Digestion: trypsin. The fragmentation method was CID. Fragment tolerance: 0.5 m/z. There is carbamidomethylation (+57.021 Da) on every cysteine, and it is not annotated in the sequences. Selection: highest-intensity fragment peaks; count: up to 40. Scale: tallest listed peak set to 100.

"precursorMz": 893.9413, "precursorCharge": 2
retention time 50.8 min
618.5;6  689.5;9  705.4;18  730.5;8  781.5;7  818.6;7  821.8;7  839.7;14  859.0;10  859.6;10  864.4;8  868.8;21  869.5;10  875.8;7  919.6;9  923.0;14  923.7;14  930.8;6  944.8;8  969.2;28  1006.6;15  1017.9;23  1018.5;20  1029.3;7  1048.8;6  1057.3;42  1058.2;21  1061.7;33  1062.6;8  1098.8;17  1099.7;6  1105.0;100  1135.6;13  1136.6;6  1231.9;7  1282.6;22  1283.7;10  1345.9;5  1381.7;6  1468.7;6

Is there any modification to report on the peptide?
No, there is none to report.

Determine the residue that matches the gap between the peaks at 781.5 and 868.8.
The match is serine (S): gap 87.3, residue mass 87.0.

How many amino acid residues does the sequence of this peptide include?
16 residues in total.

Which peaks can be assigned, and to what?
y6 at 618.5, y7 at 689.5, b6 at 781.5, y8 at 818.6, b7 at 868.8, y9 at 919.6, y10 at 1006.6, b9 at 1098.8, b9 iso1 at 1099.7, y11 at 1135.6, y11 iso1 at 1136.6, y12 at 1282.6, y12 iso1 at 1283.7, y13 at 1381.7, b13 at 1468.7

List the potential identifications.
1) YIEVFESTEADLATAK | 99%

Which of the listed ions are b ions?
b6, b7, b9 and b13.

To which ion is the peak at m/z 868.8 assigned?
The peak at m/z 868.8 comes from b7, that is, the first 7 residues (YIEVFES), charge 1+.

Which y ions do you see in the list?
y6, y7, y8, y9, y10, y11, y12 and y13.

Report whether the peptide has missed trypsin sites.
None were missed.